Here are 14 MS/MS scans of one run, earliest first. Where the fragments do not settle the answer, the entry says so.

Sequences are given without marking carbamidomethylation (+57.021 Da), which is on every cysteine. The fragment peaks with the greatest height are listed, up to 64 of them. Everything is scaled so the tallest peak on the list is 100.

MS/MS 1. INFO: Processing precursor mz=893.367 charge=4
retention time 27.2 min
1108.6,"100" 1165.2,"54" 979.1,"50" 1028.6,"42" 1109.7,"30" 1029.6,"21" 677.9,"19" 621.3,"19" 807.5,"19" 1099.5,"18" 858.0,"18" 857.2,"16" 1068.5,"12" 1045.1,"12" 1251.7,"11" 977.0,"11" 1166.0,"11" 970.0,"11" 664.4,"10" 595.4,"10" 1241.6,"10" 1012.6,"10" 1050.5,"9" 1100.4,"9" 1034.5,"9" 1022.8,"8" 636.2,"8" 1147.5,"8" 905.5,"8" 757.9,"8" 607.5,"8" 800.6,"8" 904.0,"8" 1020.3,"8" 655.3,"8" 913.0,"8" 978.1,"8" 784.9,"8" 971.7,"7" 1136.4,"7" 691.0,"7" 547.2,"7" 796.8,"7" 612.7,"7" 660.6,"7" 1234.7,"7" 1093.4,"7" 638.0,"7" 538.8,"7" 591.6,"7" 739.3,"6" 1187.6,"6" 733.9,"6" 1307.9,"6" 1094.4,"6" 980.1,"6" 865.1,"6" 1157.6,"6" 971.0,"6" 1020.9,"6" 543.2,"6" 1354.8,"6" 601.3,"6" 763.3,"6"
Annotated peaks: 543.2 y5, 905.5 y8, 1068.5 y9, 800.6 y14^2+, 979.1 y17^2+, 1028.6 y18^2+, 1108.6 y19^2+, 1165.2 y20^2+, 1022.8 y26^3+, 1241.6 b10, 621.3 b10^2+, 1354.8 b11, 677.9 b11^2+, 757.9 b12^2+, 807.5 b13^2+, 1187.6 b20^2+, 1251.7 b21^2+, 970.0 y17-H2O^2+, 977.0 y25^3+ or b16-H2O^2+, 1050.5 y9-H2O or y27-H2O^3+, 1099.5 y19-H2O^2+ or y28^3+
Shortlist:
* NCETHKDDQLICVNENGGCEQYCSDHTGTK as its M+1 isotope: 90%
Monoisotopic mass: 3568.4348 Da
Share of listed intensity explained: 54%
Source protein: Coagulation factor VII (F7, P08709)
Taxon: Homo sapiens
Order not fixed by the main ion series: N1-T4, H5-L10, N14-N16, G17-E20, C23-D25, H26-K30

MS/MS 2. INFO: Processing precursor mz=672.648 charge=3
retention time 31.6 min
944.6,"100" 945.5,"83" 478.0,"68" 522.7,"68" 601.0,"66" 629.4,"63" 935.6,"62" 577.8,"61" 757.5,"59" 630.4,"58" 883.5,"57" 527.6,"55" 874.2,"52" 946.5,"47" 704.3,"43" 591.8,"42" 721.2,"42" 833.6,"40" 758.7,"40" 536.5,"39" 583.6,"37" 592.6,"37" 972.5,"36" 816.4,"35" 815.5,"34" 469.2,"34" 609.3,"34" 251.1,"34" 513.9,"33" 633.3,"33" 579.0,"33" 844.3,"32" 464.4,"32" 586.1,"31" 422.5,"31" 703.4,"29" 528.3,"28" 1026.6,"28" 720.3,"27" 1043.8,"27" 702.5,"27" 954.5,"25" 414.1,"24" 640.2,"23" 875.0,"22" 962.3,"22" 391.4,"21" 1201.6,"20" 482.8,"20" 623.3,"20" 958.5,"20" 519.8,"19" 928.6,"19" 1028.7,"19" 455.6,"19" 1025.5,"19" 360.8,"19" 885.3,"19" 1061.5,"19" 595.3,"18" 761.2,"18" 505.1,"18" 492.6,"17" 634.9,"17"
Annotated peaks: none
Shortlist: not identified

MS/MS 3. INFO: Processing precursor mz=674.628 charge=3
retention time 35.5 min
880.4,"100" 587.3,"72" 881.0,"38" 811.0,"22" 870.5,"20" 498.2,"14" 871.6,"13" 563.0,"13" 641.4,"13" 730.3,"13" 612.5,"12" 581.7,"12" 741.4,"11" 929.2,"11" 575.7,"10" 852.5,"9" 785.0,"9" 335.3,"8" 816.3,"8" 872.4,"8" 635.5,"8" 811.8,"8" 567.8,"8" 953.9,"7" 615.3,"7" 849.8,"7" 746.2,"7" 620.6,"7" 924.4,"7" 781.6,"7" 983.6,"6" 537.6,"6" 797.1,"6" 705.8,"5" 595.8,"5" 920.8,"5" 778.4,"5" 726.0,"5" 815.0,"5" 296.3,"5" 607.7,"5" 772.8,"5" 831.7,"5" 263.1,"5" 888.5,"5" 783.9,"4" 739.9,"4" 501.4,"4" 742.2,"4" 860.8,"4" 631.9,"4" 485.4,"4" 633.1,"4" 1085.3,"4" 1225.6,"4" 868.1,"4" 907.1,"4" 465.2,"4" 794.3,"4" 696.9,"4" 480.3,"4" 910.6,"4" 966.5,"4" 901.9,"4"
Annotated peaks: 335.3 y2, 498.2 y3, 612.5 y4, 741.4 y5, 870.5 y6, 983.6 y7, 746.2 y12^2+, 880.4 y15^2+, 587.3 y15^3+, 263.1 b2, 480.3 y3-H2O, 852.5 y6-H2O, 966.5 y7-NH3, 581.7 y15-H2O^3+ or y15-NH3^3+, 641.4 b12^2+ or a6, 742.2 y5 isotope, 871.6 y6 isotope
Shortlist:
* [+27.9949]-FSPATHPSEGLEENYCR: 80%
* FS[+27.9949]PATHPSEGLEENYCR: 5%
These differ only in where the modification sits.
Source protein: Plasminogen (PLG, P00747)
Taxon: Homo sapiens

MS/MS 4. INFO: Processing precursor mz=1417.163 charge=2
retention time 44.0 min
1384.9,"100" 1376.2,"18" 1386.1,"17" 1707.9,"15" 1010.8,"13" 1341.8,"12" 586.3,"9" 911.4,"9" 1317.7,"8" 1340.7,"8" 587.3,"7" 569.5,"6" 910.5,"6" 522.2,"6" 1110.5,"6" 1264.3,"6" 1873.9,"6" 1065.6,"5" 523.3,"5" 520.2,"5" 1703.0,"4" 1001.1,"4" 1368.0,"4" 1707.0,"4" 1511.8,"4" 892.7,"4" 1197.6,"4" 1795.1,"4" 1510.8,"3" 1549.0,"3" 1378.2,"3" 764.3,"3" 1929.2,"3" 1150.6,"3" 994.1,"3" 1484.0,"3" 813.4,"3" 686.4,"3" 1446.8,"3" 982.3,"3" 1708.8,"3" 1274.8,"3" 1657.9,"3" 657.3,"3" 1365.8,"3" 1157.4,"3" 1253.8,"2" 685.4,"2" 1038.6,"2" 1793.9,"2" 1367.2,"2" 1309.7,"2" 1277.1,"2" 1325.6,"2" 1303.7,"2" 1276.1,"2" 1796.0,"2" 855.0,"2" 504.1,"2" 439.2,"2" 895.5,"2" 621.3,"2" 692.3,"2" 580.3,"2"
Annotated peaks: 813.4 y7, 910.5 y8, 1038.6 y9, 1340.7 y12, 1510.8 y14, 1707.0 y16, 1793.9 y17, 1010.8 y19^2+, 1317.7 y24^2+, 686.4 b6, 911.4 b8, 439.2 b4-NH3, 569.5 b5-H2O, 1110.5 b10-NH3, 1511.8 y14 isotope
Shortlist:
* QAQQMVQPQ[+0.9840]SPVAVSQSKPGCYDNGK: 65%
* QAQQMVQ[+0.9840]PQSPVAVSQSKPGCYDNGK: 20%
* QAQQMVQPQSPVAVSQ[+0.9840]SKPGCYDNGK: 5%
These differ only in where the modification sits.
Source protein: Fibronectin (FN1, P02751)
Taxon: Homo sapiens

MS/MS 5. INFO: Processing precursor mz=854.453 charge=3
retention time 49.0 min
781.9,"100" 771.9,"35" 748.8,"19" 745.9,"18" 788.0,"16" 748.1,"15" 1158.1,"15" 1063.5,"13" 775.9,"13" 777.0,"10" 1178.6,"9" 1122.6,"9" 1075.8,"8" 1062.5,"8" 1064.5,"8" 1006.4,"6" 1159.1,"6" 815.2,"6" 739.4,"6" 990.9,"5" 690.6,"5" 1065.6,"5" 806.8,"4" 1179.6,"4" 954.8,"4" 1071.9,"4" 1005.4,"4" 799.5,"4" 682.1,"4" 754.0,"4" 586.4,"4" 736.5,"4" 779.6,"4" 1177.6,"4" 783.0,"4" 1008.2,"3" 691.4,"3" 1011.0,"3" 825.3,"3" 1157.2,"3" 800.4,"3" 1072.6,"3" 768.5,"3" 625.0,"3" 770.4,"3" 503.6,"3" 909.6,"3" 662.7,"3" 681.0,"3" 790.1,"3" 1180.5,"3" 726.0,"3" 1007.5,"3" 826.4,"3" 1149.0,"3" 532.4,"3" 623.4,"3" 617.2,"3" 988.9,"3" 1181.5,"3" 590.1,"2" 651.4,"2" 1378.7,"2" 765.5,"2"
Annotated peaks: none
Shortlist: unassigned

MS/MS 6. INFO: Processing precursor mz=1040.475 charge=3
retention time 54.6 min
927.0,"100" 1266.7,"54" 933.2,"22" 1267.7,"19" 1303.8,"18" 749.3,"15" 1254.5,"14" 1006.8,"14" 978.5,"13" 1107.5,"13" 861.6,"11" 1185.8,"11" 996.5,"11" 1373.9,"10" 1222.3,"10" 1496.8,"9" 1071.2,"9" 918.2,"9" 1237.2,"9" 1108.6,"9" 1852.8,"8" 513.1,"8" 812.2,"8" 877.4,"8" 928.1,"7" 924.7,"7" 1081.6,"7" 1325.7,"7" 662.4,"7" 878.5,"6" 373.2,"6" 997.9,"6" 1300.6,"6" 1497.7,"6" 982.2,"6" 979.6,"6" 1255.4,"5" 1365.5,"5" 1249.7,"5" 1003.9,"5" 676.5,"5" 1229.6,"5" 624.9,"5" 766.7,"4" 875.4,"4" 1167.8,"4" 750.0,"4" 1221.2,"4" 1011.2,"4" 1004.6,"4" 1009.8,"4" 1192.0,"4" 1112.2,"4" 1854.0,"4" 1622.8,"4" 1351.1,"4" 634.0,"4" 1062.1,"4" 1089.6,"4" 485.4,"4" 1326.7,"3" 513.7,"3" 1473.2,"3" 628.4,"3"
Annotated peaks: 373.2 y3, 662.4 y5, 749.3 y6, 877.4 y7, 978.5 y8, 1107.5 y9, 1254.5 y10, 1325.7 y11, 1496.8 y13, 1852.8 y16, 927.0 y16^2+, 1222.3 y22^2+, 1303.8 y23^2+, 676.5 b6, 861.6 b8, 513.1 b9^2+, 1081.6 b10, 1266.7 b12, 634.0 b12^2+, 1622.8 b15, 812.2 b15^2+, 933.2 b18^2+, 1006.8 b19^2+, 1071.2 b20^2+, 1185.8 b22^2+, 1373.9 b25^2+, 1089.6 y9-H2O, 1249.7 b12-NH3, 1062.1 b20-H2O^2+, 996.5 a9, 918.2 y16-H2O^2+ or y16-NH3^2+, 979.6 y8 isotope, 1108.6 y9 isotope, 1255.4 y10 isotope, 1267.7 b12 isotope, 1326.7 y11 isotope, 1497.7 y13 isotope, 1854.0 y16 isotope
Shortlist:
* RSVAVYGQYGGQPCVGNAFETQSCEPTR as its M+1 isotope: 85%
Monoisotopic mass: 3117.4033 Da
Share of listed intensity explained: 79%
Source protein: Complement component C7 (C7, P10643)
Taxon: Homo sapiens
Order not fixed by the main ion series: R1-V5, G7-Q8, G11-Q12, P13-V15, G16-N17, C24-E25, P26-R28

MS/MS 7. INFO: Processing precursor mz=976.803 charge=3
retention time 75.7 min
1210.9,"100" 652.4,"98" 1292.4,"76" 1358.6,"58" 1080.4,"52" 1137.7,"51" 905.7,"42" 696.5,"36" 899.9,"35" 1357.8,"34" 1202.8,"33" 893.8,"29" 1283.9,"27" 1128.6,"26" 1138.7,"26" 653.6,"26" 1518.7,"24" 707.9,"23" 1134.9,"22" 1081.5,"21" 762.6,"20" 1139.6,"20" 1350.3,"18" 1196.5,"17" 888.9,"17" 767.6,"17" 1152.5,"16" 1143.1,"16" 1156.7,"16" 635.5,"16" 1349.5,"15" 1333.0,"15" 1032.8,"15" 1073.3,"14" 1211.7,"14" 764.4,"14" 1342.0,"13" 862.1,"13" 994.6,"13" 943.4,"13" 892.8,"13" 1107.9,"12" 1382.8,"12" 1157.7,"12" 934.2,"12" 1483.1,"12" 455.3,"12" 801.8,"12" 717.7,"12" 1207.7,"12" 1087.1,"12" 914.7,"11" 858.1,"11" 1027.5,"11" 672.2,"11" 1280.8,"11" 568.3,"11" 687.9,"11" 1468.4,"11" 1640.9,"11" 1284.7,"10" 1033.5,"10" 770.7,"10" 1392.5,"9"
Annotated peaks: 652.4 y6, 767.6 y7, 914.7 y8, 707.9 y12^2+, 764.4 y13^2+, 1080.4 y20^2+, 1137.7 y21^2+, 1210.9 y22^2+, 1358.6 y24^2+, 905.7 y24^3+, 1027.5 b9, 943.4 b17^2+, 1342.0 b24^2+, 1196.5 b11-NH3, 1292.4 y23^2+ or b23^2+, 653.6 y6 isotope
Shortlist:
* NVMYFNGNSDASTIKENQ[+0.9840]FDPPIVAR: 50%
* NVMYFNGNSDASTIKEN[+0.9840]QFDPPIVAR: 25%
* NVMYFN[+0.9840]GNSDASTIKENQFDPPIVAR: 15%
These differ only in where the modification sits.
Source protein: Coagulation factor V (F5, P12259)
Taxon: Homo sapiens

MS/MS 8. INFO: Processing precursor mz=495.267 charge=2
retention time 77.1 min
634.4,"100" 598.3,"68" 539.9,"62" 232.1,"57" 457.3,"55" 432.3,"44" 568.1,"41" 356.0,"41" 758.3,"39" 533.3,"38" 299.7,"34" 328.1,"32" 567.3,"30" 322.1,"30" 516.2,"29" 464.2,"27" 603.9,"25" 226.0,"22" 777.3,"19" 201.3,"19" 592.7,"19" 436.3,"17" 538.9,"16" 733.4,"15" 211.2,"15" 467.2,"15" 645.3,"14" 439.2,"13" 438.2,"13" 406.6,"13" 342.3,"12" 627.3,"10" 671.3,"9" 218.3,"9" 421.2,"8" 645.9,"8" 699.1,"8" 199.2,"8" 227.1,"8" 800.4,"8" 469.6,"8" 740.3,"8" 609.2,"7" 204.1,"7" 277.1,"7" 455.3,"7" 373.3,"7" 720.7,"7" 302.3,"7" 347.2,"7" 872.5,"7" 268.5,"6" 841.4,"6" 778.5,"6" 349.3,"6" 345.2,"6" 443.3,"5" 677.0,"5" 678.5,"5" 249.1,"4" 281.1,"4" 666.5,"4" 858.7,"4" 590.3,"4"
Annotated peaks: 232.1 y2, 345.2 y3, 432.3 y4, 533.3 y5, 634.4 y6, 733.4 y7, 356.0 b3, 457.3 b4, 645.3 b6, 758.3 b7, 439.2 b4-H2O, 627.3 b6-H2O, 740.3 b7-H2O, 328.1 a3
Shortlist:
* [+27.9949]-LDVTTSIGR: 90%
Monoisotopic mass: 988.5189 Da
Share of listed intensity explained: 39%
Source protein: Apolipoprotein B-100 (APOB, P04114)
Taxon: Homo sapiens
Order not fixed by the main ion series: L1-D2, G8-R9

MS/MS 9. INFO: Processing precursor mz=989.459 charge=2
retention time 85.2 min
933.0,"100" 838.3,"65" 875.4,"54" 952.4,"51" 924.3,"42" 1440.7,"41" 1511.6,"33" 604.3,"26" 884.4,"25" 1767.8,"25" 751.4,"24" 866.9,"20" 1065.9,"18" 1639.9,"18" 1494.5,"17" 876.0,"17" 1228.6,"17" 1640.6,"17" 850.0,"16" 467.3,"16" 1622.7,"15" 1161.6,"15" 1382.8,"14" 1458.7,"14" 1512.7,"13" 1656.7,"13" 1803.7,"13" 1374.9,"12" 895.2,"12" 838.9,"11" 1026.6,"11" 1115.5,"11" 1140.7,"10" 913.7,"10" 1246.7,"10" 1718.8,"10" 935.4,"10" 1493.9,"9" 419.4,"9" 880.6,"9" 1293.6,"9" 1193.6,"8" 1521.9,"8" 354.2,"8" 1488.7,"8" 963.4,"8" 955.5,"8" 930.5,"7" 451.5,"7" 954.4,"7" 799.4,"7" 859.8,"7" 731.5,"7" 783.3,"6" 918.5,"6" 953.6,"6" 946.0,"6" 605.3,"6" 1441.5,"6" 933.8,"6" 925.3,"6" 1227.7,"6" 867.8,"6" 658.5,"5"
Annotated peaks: 604.3 y4, 751.4 y5, 838.3 y6, 952.4 y7, 1228.6 y9, 1440.7 y11, 1511.6 y12, 1639.9 y13, 1767.8 y14, 884.4 y14^2+, 933.0 y15^2+, 467.3 b4, 1026.6 b9, 1140.7 b10, 1227.7 b11, 1488.7 b13, 935.4 y7-NH3, 1494.5 y12-NH3, 1622.7 y13-NH3, 875.4 y14-H2O^2+, 1656.7 b14-H2O, 605.3 y4 isotope, 953.6 y7 isotope, 1512.7 y12 isotope
Shortlist:
* LPQQAN[-17.0265]DYLNSFNWER: 75%

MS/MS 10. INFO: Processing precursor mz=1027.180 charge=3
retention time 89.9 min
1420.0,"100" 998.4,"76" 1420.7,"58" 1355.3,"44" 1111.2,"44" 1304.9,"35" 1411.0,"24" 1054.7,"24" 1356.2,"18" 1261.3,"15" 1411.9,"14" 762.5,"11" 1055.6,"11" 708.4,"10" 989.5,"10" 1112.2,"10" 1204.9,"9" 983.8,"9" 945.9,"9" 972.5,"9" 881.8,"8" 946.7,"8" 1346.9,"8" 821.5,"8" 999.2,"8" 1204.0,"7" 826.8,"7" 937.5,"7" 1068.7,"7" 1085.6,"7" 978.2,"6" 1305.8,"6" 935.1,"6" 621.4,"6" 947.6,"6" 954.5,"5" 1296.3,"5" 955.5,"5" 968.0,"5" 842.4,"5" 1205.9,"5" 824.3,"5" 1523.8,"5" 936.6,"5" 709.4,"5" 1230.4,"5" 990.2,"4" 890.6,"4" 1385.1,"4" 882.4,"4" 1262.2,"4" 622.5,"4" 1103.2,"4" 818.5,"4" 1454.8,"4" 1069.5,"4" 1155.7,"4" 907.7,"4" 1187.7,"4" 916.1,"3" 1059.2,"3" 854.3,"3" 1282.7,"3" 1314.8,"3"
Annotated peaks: 621.4 y5, 708.4 y6, 821.5 y7, 936.6 y8, 1523.8 y14, 762.5 y14^2+, 890.6 y16^2+, 998.4 y18^2+, 1054.7 y19^2+, 1111.2 y20^2+, 1261.3 y22^2+, 1304.9 y23^2+, 1355.3 y24^2+, 1420.0 y25^2+, 972.5 b8, 1085.6 b9, 935.1 b17^2+, 842.4 b7-NH3, 1282.7 b11-H2O, 945.9 y17-NH3^2+ or y17-H2O^2+, 709.4 y6 isotope
Shortlist:
* LQETSNWLLSQQQAD[-18.0106]GSFQDLSPVIHR: 40%
* LQETSNWLLSQQQADGS[-18.0106]FQDLSPVIHR: 35%
* LQETSNWLLSQQQADGSFQD[-18.0106]LSPVIHR: 10%
These differ only in where the modification sits.
Source protein: Complement C4-B (C4B, P0C0L5)
Taxon: Homo sapiens

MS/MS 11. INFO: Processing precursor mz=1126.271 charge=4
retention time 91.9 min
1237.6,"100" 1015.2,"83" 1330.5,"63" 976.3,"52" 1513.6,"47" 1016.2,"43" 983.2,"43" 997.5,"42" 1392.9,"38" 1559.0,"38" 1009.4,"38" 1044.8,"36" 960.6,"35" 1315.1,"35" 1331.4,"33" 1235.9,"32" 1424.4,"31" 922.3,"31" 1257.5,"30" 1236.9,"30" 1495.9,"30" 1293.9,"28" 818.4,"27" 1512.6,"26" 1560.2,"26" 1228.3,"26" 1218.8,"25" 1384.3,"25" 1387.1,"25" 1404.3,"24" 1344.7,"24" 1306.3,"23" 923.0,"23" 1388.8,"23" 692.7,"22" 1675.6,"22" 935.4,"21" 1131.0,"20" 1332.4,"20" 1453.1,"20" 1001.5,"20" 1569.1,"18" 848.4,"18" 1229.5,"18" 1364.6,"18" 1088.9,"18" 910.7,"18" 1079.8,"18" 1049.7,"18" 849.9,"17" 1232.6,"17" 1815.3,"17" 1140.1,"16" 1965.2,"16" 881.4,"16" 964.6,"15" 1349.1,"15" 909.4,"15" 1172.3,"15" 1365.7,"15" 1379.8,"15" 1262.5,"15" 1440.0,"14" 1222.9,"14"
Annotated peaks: 1009.4 y9, 1512.6 y13, 1131.0 y20^2+, 1330.5 y23^2+, 818.4 b7, 1344.7 b12, 1559.0 b14, 848.4 b15^2+, 922.3 b16^2+, 1015.2 b17^2+, 1235.9 b21^2+, 1315.1 b23^2+, 1388.8 b24^2+, 997.5 b26^3+, 1306.3 b23-H2O^2+, 1379.8 b24-H2O^2+
Shortlist:
* RDTANLFPQTSLTLHM[+15.9949]WPDTEGTFNVECLTTDHYTGGMK as its M+1 isotope: 75%
* RDTANLFPQTSLTLHM[+15.9949]WPDTEGTFN[+0.9840]VECLTTDHYTGGMK: 5%
A deamidated peptide is hard to tell from a heavier isotope of the unmodified one.
Source protein: Ceruloplasmin (CP, P00450)
Taxon: Homo sapiens

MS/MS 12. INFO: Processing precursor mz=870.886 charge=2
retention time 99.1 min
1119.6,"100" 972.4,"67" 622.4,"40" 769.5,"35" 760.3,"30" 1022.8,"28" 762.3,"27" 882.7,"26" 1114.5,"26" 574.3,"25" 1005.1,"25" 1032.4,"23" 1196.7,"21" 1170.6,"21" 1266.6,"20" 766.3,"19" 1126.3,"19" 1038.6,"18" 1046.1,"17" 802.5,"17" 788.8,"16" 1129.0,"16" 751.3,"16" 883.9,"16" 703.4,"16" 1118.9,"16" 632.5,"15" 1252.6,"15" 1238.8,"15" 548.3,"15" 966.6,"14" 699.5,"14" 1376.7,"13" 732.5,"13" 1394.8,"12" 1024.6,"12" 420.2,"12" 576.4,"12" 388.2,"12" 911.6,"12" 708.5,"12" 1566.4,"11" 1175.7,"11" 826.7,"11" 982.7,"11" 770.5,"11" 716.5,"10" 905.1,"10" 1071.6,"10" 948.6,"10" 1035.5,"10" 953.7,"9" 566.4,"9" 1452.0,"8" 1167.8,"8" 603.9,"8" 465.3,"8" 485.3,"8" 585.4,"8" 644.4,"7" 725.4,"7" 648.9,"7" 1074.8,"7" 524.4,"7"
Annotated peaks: 622.4 y5, 769.5 y6, 882.7 y7, 1038.6 y9, 1167.8 y10, 1238.8 y11, 574.3 b5, 703.4 b6, 760.3 b7, 972.4 b9, 1119.6 b10, 1266.6 b11, 1394.8 b12, 485.3 b4-H2O, 1376.7 b12-H2O, 770.5 y6 isotope
Shortlist:
* [+27.9949]-GECQAEGVLFFQGDR: 90%
Monoisotopic mass: 1739.7573 Da
Share of listed intensity explained: 40%
Source protein: Hemopexin (HPX, P02790)
Taxon: Homo sapiens
Order not fixed by the main ion series: G1-Q4, G13-R15

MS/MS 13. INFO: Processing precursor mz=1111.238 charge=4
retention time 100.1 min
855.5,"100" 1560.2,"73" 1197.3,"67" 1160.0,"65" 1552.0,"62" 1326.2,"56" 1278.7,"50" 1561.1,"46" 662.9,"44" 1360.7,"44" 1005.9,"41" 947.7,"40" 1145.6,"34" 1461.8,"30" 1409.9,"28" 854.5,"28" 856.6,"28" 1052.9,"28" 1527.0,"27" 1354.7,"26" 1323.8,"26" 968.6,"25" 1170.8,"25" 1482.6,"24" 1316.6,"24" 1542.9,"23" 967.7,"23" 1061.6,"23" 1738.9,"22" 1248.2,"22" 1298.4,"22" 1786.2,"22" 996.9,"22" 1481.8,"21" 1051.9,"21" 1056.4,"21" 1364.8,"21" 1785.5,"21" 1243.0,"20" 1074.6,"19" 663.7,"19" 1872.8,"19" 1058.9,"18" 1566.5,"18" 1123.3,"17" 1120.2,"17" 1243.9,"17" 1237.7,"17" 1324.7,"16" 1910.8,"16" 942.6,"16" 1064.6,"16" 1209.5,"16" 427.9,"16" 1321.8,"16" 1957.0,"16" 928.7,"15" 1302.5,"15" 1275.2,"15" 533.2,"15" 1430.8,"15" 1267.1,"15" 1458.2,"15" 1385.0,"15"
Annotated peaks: 855.5 y7, 968.6 y8, 662.9 y11^2+, 1051.9 y19^2+, 1267.1 y23^2+, 1302.5 y24^2+, 533.2 b4, 1321.8 b12, 1738.9 b15, 1910.8 b17, 1120.2 b20^2+, 1170.8 b21^2+, 1409.9 b26^2+, 1209.5 y10-H2O, 1061.6 b9-NH3, 1243.0 b22-H2O^2+, 1785.5 b33-H2O^2+, 856.6 y7 isotope
Shortlist:
* QMLCTCLGNGVSCQETAVTQTYGGNSNGEPCVLPFTYN[+0.9840]GR: 75%
* QMLCTCLGN[+0.9840]GVSCQETAVTQTYGGNSNGEPCVLPFTYNGR: 5%
* QMLCTCLGNGVSCQETAVTQTYGGNSN[+0.9840]GEPCVLPFTYNGR: 5%
These differ only in where the modification sits.
Source protein: Fibronectin (FN1, P02751)
Taxon: Homo sapiens

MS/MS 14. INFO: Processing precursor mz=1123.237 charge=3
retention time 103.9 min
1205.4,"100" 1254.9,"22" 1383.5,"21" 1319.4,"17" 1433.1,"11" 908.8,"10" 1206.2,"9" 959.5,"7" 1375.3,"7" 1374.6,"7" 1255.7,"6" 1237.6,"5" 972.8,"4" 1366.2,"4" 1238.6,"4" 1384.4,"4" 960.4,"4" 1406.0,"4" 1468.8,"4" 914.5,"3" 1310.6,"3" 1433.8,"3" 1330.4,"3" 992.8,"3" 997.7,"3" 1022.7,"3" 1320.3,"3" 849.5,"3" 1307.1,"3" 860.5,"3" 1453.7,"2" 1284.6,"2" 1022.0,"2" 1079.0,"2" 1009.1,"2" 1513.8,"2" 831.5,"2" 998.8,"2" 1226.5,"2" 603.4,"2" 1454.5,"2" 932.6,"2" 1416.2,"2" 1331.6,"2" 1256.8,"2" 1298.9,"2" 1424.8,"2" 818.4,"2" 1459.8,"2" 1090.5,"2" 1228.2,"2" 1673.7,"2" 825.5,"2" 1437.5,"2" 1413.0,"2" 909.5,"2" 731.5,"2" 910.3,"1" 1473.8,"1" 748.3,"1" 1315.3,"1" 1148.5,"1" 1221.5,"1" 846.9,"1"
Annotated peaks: 908.8 y15^2+, 972.8 y16^2+, 1022.0 y17^2+, 1205.4 y21^2+, 1254.9 y22^2+, 1319.4 y23^2+, 1383.5 y24^2+, 1433.1 y25^2+, 860.5 b8, 959.5 b9, 960.4 b9 isotope
Shortlist:
* VGFEAVQEVPVGLVQPASATLYDYYNPERR: 90%
Monoisotopic mass: 3366.6885 Da
Share of listed intensity explained: 58%
Order not fixed by the main ion series: V1-A5, P10-L13, P16-R30

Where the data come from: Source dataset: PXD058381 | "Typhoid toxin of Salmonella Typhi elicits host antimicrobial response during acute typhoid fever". Sampled organism(s): Homo sapiens. Sample conditions: material: blood plasma, immunodepleted of 14 abundant proteins. Digest: trypsin. Data were collected with CID fragmentation on LTQ Orbitrap Elite. Fragment masses are of low resolution, good to about 0.5 m/z.